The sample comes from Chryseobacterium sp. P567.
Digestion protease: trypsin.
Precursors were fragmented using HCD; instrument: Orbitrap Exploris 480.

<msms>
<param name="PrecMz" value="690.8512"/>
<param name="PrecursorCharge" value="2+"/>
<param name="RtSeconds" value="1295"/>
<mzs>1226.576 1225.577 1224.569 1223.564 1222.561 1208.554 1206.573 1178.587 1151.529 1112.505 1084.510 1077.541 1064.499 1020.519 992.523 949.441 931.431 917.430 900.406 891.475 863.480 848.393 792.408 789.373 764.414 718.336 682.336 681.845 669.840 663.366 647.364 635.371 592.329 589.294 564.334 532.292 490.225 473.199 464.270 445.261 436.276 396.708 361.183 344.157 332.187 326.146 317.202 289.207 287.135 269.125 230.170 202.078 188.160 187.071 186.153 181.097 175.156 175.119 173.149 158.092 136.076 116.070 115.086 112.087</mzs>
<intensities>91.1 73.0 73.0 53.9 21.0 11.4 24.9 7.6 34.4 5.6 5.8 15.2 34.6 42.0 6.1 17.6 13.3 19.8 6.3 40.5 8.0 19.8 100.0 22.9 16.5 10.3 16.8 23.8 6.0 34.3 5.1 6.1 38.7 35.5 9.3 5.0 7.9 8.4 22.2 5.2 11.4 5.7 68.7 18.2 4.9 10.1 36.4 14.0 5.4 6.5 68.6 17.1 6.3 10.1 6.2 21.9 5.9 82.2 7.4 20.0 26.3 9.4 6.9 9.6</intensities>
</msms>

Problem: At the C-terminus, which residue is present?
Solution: R, arginine.

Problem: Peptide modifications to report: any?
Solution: Yes, as follows: a TMT 6/10/11-plex tag on the N-terminus.

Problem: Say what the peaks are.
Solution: y1 +R (175.119), y3 +GE (361.183), y4 +E (490.225), y5 +V (589.294), y6 +E (718.336), y7 +A (789.373), y8 +Q (917.430), y9 +F (1064.499), b1 +[TMT6plex]-S (317.202), b2 +F (464.270), b3 +Q (592.329), b4 +A (663.366), b5 +E (792.408), b6 +V (891.475), b7 +E (1020.519), b8 +G (1077.541), b9 +E (1206.573), y1-NH3 (158.092), y2-NH3 (287.135), y3-NH3 (344.157), y4-NH3 (473.199), y8-NH3 (900.406), a1 (289.207), a2 (436.276), a3 (564.334), a4 (635.371), a5 (764.414), a6 (863.480), a7 (992.523), a9 (1178.587), parent-H2O++ (681.845), parent-NH3++ (682.336), int(EG) (187.071), Imm-R-NH3 (112.087), intact tag (230.170)

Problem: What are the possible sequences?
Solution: [TMT6plex]-SFQAEVEGER
Assignment confidence: 99%
Close rivals: none found

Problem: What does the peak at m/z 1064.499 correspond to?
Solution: The signal at m/z 1064.499 is annotated y9: the last 9 residues (FQAEVEGER), charge 1+.

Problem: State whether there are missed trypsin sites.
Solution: No, none.